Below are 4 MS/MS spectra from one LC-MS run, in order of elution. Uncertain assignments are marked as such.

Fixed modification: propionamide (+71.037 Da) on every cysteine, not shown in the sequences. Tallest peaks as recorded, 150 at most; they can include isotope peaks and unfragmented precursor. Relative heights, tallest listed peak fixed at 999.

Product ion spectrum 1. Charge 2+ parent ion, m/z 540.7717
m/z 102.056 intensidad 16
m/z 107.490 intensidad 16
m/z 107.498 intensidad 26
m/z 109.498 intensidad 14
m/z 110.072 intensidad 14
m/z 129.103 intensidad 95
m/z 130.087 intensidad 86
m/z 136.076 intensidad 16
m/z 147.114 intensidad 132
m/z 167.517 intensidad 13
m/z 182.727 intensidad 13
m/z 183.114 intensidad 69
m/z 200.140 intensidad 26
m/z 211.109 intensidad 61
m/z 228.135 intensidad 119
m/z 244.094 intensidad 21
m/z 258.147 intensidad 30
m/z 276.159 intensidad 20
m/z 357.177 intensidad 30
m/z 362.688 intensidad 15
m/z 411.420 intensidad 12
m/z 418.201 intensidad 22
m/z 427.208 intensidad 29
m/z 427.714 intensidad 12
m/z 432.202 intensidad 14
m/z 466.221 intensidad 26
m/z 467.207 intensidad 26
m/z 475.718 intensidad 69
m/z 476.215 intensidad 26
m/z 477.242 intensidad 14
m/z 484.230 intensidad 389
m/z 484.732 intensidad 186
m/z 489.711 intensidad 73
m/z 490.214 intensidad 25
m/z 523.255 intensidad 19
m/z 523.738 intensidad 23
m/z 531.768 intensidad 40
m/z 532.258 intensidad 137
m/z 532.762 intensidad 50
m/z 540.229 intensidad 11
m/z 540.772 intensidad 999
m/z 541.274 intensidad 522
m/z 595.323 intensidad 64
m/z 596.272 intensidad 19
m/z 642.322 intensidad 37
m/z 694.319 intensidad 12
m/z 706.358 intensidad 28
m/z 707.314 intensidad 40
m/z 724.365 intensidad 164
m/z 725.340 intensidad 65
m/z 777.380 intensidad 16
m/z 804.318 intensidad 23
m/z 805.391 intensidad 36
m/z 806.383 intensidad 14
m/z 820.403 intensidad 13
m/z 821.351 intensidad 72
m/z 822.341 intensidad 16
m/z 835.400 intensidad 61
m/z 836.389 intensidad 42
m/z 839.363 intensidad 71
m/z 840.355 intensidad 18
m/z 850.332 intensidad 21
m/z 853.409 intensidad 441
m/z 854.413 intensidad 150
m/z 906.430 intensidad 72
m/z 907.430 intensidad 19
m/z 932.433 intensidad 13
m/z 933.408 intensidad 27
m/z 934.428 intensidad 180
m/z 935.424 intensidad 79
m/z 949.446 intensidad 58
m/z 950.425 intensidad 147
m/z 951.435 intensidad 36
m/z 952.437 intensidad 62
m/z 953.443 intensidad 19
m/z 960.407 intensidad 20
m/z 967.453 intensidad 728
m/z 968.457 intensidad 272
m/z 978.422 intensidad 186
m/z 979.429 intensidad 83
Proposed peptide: INEERYEK
ID confidence: very high, 99%
Error: +3.8 ppm
Share of listed intensity explained: 83%
Cleavages seen: 7 of 7
Peptide ends: one end was not made by the enzyme
Stretches of unproven order: none
Fragment annotation: [(102.056, "Imm-E"), (129.103, "y1-H2O"), (130.087, "y1-NH3"), (136.076, "Imm-Y"), (147.114, "y1"), (200.140, "a2"), (211.109, "b2-NH3"), (228.135, "b2"), (244.094, "internal-NE"), (258.147, "y2-H2O"), (276.159, "y2"), (357.177, "b3"), (362.688, "y5²⁺"), (418.201, "y6-H2O²⁺"), (427.208, "y6²⁺"), (427.714, "y6²⁺ isotope"), (475.718, "y7-NH3²⁺"), (476.215, "y7-NH3²⁺ isotope"), (484.230, "y7²⁺"), (484.732, "y7²⁺ isotope"), (531.768, "precursor-H2O²⁺"), (532.258, "precursor-NH3²⁺"), (532.762, "precursor-NH3²⁺ isotope"), (540.772, "precursor²⁺"), (541.274, "precursor²⁺ isotope"), (595.323, "y4"), (642.322, "b5"), (706.358, "y5-H2O"), (724.365, "y5"), (805.391, "b6"), (835.400, "y6-H2O"), (836.389, "y6-NH3"), (853.409, "y6"), (854.413, "y6 isotope"), (906.430, "a7"), (907.430, "a7 isotope"), (934.428, "b7"), (935.424, "b7 isotope"), (949.446, "y7-H2O"), (950.425, "y7-NH3"), (951.435, "y7-NH3 isotope"), (967.453, "y7"), (968.457, "y7 isotope")]

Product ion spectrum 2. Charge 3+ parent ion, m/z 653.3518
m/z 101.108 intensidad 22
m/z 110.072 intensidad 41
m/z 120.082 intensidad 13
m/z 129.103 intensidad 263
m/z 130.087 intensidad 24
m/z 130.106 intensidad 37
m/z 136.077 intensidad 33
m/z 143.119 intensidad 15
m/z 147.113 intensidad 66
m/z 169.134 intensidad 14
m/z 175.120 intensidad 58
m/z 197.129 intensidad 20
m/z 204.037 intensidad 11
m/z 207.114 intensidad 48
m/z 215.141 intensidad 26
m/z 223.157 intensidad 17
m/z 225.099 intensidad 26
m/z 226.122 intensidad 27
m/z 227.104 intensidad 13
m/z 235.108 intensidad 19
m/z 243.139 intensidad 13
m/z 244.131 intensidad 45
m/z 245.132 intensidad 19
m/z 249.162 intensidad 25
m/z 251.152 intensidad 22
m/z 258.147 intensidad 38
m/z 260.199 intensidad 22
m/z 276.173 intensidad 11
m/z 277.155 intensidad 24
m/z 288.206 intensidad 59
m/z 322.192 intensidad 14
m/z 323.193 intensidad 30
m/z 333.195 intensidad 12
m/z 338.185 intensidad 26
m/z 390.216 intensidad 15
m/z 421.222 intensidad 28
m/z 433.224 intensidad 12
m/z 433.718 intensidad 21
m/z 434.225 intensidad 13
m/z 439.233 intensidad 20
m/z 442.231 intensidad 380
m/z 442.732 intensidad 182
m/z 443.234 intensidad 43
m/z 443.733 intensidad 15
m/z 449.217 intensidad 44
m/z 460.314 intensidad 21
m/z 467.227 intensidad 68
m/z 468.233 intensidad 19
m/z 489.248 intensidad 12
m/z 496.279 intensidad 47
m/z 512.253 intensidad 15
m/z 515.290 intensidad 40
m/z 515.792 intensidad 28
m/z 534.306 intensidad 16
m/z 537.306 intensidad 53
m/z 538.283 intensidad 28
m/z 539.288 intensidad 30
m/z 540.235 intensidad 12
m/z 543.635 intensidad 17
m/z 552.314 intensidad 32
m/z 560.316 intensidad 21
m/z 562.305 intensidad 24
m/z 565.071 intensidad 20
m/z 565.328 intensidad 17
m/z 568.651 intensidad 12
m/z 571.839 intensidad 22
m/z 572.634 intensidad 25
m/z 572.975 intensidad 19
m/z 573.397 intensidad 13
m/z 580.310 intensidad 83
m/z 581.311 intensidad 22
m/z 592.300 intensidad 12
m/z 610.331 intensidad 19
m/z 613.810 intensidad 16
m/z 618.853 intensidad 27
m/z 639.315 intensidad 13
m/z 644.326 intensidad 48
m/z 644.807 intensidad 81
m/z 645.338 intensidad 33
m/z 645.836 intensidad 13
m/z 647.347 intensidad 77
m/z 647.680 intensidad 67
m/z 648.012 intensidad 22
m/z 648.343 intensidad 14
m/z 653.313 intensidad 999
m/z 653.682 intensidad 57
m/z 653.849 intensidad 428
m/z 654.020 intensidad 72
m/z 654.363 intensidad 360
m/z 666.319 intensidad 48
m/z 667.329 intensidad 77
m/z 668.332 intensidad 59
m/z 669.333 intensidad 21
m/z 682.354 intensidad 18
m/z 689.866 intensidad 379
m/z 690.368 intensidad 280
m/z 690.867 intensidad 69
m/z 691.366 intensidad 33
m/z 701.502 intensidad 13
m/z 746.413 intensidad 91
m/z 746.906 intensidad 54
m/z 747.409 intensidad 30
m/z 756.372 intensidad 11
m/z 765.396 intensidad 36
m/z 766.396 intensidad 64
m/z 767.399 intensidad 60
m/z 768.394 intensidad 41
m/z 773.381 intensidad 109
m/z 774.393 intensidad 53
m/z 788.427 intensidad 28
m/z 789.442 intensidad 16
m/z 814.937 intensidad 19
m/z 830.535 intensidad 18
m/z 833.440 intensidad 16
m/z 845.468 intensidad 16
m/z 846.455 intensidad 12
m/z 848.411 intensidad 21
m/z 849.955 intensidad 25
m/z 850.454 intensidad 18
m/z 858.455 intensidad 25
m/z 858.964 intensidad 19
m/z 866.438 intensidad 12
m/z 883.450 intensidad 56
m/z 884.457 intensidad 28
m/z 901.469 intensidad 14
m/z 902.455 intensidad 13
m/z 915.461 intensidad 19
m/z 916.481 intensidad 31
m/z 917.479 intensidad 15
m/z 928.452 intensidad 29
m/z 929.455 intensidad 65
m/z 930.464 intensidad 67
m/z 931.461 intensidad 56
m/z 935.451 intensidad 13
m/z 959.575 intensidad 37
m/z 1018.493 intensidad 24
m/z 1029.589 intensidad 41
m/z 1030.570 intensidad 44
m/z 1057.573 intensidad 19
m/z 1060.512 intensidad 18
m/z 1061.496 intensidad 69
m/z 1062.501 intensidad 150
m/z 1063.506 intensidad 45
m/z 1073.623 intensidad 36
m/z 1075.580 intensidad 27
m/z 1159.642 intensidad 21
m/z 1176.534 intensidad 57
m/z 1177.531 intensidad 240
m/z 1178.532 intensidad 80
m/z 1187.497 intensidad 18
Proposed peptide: ELSHLPVIADPSH(+15.99)GTGRR
ID confidence: very low, 25%
Close rivals: ELSHLPVIADP(+15.99)SHGTGRR (very low, 15%)
The site of the modification is ambiguous.
Fragment annotation (top candidate): [(110.072, "Imm-H"), (175.120, "y1"), (215.141, "a2"), (243.139, "b2"), (338.185, "internal-LSH"), (433.224, "y8-H2O²⁺"), (433.718, "y8-NH3²⁺"), (439.233, "a4"), (442.231, "y8²⁺"), (442.732, "y8²⁺ isotope"), (443.234, "y8²⁺ 2nd isotope"), (443.733, "y8²⁺ 3rd isotope"), (449.217, "b4-H2O"), (467.227, "b4"), (468.233, "b4 isotope"), (496.279, "internal-PVIAD"), (552.314, "a5"), (562.305, "b5-H2O"), (580.310, "b5"), (581.311, "b5 isotope"), (610.331, "y17³⁺"), (647.347, "precursor-H2O³⁺"), (647.680, "precursor-H2O³⁺ isotope"), (648.012, "precursor-H2O³⁺ 2nd isotope"), (648.343, "precursor-H2O³⁺ 3rd isotope"), (682.354, "y6-NH3"), (689.866, "y13²⁺"), (690.368, "y13²⁺ isotope"), (690.867, "y13²⁺ 2nd isotope"), (691.366, "y13²⁺ 3rd isotope"), (746.413, "y14²⁺"), (814.937, "y15²⁺"), (849.955, "y16-NH3²⁺"), (850.454, "y16-NH3²⁺ isotope"), (858.455, "y16²⁺"), (858.964, "y16²⁺ isotope"), (866.438, "y8-NH3"), (883.450, "y8"), (884.457, "y8 isotope"), (1057.573, "b10-H2O"), (1075.580, "b10")]

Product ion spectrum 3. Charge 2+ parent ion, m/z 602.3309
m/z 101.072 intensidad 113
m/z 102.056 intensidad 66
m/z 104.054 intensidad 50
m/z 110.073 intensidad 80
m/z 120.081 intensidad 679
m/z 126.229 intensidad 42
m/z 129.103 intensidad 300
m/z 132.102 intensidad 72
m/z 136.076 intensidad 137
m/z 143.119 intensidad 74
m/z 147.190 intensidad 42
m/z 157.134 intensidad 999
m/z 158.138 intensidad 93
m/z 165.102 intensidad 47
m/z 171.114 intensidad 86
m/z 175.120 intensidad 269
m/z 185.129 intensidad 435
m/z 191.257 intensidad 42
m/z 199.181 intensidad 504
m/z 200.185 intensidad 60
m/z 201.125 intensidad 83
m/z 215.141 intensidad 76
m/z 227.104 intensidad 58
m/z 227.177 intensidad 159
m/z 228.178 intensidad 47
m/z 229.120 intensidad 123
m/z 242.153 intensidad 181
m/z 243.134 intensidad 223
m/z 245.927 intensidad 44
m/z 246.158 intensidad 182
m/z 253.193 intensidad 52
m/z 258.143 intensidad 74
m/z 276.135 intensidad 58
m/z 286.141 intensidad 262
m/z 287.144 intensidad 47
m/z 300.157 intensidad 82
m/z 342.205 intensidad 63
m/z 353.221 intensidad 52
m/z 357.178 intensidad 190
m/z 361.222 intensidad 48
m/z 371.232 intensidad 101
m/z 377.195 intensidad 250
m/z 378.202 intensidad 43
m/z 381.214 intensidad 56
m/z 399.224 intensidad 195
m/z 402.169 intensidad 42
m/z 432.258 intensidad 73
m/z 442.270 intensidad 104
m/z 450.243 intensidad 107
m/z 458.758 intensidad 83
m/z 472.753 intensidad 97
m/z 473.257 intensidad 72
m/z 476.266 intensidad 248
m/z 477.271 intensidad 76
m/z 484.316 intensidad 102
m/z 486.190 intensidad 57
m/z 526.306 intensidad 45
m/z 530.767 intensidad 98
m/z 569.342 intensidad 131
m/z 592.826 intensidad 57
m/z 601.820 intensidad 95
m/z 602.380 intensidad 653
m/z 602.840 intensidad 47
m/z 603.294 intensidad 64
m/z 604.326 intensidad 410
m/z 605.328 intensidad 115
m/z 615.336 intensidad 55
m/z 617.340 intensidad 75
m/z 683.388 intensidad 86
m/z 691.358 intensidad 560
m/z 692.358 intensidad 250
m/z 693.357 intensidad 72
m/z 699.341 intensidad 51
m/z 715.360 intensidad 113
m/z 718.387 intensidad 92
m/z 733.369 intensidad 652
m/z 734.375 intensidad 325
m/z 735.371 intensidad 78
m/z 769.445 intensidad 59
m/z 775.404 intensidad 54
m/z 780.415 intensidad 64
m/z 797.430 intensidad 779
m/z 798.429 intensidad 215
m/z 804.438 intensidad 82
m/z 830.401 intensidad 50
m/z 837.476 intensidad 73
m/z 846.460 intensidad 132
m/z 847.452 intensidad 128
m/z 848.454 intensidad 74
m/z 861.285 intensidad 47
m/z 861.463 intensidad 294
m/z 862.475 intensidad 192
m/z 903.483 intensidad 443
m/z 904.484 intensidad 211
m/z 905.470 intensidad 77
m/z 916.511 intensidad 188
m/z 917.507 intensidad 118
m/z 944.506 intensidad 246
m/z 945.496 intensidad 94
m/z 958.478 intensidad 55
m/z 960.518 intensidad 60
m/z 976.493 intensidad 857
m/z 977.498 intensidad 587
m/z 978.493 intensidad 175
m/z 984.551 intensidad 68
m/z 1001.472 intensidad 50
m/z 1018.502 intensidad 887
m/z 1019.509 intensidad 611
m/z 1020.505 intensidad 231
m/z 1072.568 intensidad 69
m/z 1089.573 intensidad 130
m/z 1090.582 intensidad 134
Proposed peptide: ILDGISQVMAR isolated at M+1
ID confidence: high, 90%
Share of listed intensity explained: 33%
Cleavages seen: 10 of 10
Stretches of unproven order: none
Fragment annotation: [(101.072, "Imm-Q"), (104.054, "Imm-M"), (175.120, "y1"), (199.181, "a2"), (200.185, "a2 isotope"), (227.177, "b2"), (228.178, "b2 isotope"), (246.158, "y2"), (286.141, "internal-LDG"), (287.144, "internal-LDG isotope"), (342.205, "b3"), (371.232, "a4"), (377.195, "y3"), (378.202, "y3 isotope"), (381.214, "b4-H2O"), (399.224, "b4"), (476.266, "y4"), (477.271, "y4 isotope"), (592.826, "precursor-H2O²⁺"), (604.326, "y5"), (605.328, "y5 isotope"), (691.358, "y6"), (692.358, "y6 isotope"), (693.357, "y6 2nd isotope"), (804.438, "y7"), (861.463, "y8"), (958.478, "y9-H2O"), (976.493, "y9"), (977.498, "y9 isotope"), (978.493, "y9 2nd isotope"), (1089.573, "y10"), (1090.582, "y10 isotope")]

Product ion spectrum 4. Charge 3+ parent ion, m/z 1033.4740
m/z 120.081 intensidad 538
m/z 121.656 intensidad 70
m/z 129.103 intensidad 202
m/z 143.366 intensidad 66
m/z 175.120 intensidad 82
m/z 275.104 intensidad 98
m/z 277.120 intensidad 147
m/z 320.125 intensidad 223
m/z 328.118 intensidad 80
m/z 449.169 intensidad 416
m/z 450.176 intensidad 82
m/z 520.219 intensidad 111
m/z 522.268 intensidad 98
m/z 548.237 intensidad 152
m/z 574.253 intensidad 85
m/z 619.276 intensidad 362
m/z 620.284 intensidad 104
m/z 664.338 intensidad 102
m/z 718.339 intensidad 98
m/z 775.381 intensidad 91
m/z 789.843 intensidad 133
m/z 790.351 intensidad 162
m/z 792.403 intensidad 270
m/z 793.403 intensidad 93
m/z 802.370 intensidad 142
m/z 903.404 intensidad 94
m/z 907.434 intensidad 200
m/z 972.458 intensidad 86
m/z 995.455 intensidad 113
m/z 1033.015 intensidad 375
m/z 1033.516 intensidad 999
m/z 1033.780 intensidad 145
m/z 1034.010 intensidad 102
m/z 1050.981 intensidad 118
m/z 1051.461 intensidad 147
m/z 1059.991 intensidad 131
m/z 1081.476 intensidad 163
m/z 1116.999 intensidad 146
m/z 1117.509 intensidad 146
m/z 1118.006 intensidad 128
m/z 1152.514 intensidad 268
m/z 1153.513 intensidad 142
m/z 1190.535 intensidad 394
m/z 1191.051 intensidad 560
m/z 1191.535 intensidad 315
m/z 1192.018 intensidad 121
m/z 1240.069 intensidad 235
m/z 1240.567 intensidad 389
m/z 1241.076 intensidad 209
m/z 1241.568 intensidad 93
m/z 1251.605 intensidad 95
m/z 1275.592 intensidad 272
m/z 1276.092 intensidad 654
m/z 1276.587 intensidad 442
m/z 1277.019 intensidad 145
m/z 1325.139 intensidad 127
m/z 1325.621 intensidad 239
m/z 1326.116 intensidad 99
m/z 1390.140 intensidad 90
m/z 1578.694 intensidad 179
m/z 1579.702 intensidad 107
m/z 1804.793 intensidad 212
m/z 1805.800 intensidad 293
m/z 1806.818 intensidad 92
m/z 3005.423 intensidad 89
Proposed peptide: DGFEVAVFDQGKPEPDDVACDQAAEFAR isolated at M+1
ID confidence: very high, 99%
Share of listed intensity explained: 63%
Cleavages seen: 16 of 27
Stretches of unproven order: D1-F3, D9-Q10, G11-K12, P13-E14, P15-V18, E25-A27
Fragment annotation: [(120.081, "Imm-F"), (175.120, "y1"), (277.120, "internal-FE"), (320.125, "b3"), (449.169, "b4"), (450.176, "b4 isotope"), (522.268, "y4"), (548.237, "b5"), (619.276, "b6"), (620.284, "b6 isotope"), (664.338, "y6"), (718.339, "b7"), (775.381, "y7-NH3"), (789.843, "y14²⁺"), (790.351, "y14²⁺ isotope"), (792.403, "y7"), (793.403, "y7 isotope"), (907.434, "y8"), (995.455, "y18²⁺"), (1050.981, "y19-NH3²⁺"), (1081.476, "y9"), (1116.999, "y20²⁺"), (1117.509, "y20²⁺ isotope"), (1118.006, "y20²⁺ 2nd isotope"), (1152.514, "y10"), (1153.513, "y10 isotope"), (1190.535, "y21²⁺"), (1240.069, "y22²⁺"), (1240.567, "y22²⁺ isotope"), (1241.076, "y22²⁺ 2nd isotope"), (1241.568, "y22²⁺ 3rd isotope"), (1275.592, "y23²⁺"), (1276.092, "y23²⁺ isotope"), (1276.587, "y23²⁺ 2nd isotope"), (1578.694, "y14"), (1579.702, "y14 isotope"), (1804.793, "y16"), (1805.800, "y16 isotope"), (1806.818, "y16 2nd isotope")]

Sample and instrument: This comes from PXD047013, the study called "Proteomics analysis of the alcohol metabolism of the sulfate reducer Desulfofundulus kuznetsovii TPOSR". Sample species: Desulfofundulus sp. TPOSR. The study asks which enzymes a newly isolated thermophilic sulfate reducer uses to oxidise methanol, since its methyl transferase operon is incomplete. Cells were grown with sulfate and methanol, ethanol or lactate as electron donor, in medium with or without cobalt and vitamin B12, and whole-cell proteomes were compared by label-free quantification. Conditions of this sample: strain: TPOSR (DSM 110707); genome: GCF_011393055.1; material: cells; treatment: lactate (20 mM) as electron donor; time: mid-exponential phase. Digest: trypsin. Mass spectrometer Orbitrap Exploris 480, fragmentation HCD.